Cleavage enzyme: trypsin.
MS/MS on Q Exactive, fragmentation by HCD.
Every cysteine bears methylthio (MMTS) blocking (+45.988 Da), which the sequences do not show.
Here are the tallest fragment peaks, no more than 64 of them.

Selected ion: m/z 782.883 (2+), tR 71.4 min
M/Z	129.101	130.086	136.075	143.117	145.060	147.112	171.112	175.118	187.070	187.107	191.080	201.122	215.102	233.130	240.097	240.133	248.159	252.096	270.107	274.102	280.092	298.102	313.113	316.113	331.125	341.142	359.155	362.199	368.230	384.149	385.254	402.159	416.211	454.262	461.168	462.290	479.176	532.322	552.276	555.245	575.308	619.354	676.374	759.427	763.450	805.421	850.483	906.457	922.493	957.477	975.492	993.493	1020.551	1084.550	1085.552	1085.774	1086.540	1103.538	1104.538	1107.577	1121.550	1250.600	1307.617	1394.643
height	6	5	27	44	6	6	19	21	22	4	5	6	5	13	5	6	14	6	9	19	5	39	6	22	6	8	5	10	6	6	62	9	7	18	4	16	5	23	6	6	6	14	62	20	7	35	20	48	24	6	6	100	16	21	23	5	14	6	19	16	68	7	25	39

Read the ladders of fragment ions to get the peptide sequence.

The precursor is at m/z 782.883, its charge is 2+, and its neutral mass is 1563.751 Da.

Reading the y ions from the C-terminus, with water plus a proton (19.018) as the start:
y1 175.118: +156.100 = R
y3 385.254: +210.136 = possibly L/I + P
y4 532.322: +147.068 = F
y5 619.354: +87.032 = S
y6 676.374: +57.020 = G
y7 805.421: +129.047 = E
y8 906.457: +101.036 = T
y9 993.493: +87.036 = S
y10 1121.550: +128.057 = Q
y11 1250.600: +129.050 = E
y12 1307.617: +57.017 = G
y13 1394.643: +87.026 = S
MH+ minus the last y ion: 170.12 = possibly A + V, or G + L/I

Together the steps give (170.12 Da)SGEQSTEGSF(210.136 Da)R, with each open stretch written as its mass.

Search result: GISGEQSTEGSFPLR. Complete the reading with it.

GI accounts for the 170.12 gap (calc. 170.106).
PL accounts for the 210.136 gap (calc. 210.137).
Calculated mass 1563.753 Da; observed 1563.751 Da.

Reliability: very high, 99%
Ions assigned:
m/z 175.118: y1
m/z 385.254: y3
m/z 532.322: y4
m/z 619.354: y5
m/z 676.374: y6
m/z 805.421: y7
m/z 906.457: y8
m/z 993.493: y9
m/z 1121.550: y10
m/z 1250.600: y11
m/z 1307.617: y12
m/z 1394.643: y13
m/z 171.112: b2
m/z 368.230: y3-NH3
m/z 975.492: y9-H2O
m/z 1103.538: y10-H2O
m/z 1104.538: y10-NH3
m/z 552.276: y10-H2O(2+)
m/z 240.133: b3-H2O
m/z 555.245: b6-NH3
m/z 143.117: a2
m/z 145.060: int SG
m/z 187.070: int GE
m/z 201.122: int IS
m/z 274.102: int SGE
m/z 402.159: int SGEQ